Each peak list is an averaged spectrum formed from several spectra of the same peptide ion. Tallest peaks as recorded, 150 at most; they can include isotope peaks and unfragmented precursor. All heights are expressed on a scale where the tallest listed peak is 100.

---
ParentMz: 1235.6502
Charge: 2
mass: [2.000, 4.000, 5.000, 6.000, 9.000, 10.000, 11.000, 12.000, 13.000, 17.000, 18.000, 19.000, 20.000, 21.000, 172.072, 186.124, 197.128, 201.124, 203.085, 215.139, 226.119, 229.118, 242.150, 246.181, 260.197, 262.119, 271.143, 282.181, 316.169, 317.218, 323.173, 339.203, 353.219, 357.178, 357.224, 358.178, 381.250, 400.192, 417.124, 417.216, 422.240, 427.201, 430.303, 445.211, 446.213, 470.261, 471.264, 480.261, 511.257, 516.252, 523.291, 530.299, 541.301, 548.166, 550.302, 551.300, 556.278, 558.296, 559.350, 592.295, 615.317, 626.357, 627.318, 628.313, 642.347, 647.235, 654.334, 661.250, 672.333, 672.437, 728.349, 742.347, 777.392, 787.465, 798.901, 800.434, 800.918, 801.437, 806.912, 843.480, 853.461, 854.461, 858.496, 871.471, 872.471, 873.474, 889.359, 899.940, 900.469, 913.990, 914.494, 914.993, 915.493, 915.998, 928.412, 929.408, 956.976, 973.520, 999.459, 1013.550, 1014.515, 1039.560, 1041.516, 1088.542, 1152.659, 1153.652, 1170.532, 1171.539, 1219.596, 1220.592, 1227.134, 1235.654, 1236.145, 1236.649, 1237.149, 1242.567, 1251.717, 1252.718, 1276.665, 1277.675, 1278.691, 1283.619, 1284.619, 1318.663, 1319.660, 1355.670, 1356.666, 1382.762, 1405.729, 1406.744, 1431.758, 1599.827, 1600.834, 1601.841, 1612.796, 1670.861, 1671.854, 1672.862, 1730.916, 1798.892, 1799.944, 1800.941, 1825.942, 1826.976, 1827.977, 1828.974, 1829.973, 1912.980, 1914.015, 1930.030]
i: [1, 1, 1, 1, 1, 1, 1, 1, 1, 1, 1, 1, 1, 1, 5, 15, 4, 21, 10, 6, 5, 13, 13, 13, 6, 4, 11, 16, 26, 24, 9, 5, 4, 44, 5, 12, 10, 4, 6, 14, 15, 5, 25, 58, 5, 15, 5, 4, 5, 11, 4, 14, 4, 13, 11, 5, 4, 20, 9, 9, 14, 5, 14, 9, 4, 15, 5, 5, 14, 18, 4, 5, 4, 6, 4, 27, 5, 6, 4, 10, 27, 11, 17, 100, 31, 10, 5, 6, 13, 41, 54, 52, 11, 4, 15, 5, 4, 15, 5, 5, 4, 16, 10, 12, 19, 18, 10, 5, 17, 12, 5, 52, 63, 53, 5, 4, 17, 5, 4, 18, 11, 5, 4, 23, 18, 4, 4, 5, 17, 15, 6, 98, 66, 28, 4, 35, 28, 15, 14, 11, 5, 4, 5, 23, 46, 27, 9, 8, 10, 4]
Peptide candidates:
- VCLELGGKAPAIVMDDADLELAVK: 75%
- VCLELGGKAPAIVMDDADIELAVK: 20%
Assignments (best match): 186.124 int GK; 201.124 int DL-28; 203.085 b2; 229.118 int DL; 246.181 y2; 282.181 int PAI; 316.169 b3; 317.218 y3; 353.219 int APAI; 357.178 int ELGG; 358.178 int ELGG iso1; 381.250 int PAIV; 417.124 int DDAD; 417.216 a4; 427.201 b4-18; 430.303 y4; 445.211 b4; 446.213 b4 iso1; 530.299 a5; 558.296 b5; 559.350 y5; 615.317 b6; 626.357 b13^2+; 627.318 int PAIVMD; 628.313 int PAIVMD iso1; 654.334 b7-18; 672.333 b7; 672.437 y6; 787.465 y7; 800.434 b8; 801.437 b8 iso1; 806.912 b16^2+; 843.480 a9; 853.461 b9-18; 854.461 b9-18 iso1; 858.496 y8; 871.471 b9; 872.471 b9 iso1; 873.474 b9 iso2; 899.940 b18^2+; 973.520 y9; 1013.550 y20^2+; 1039.560 b11; 1088.542 y10; 1152.659 b12; 1153.652 b12 iso1; 1219.596 y11; 1220.592 y11 iso1; 1227.134 prec-17^2+; 1235.654 prec^2+; 1236.145 prec^2+ iso1; 1236.649 prec^2+ iso2; 1237.149 prec^2+ iso3; 1251.717 b13; 1252.718 b13 iso1; 1318.663 y12; 1319.660 y12 iso1; 1382.762 b14; 1431.758 y13; 1599.827 y15; 1600.834 y15 iso1; 1601.841 y15 iso2; 1612.796 b16; 1670.861 y16; 1671.854 y16 iso1; 1672.862 y16 iso2; 1798.892 b18; 1912.980 y19; 1914.015 y19 iso1

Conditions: Taxonomy: Escherichia coli. Fragmentation mode: HCD.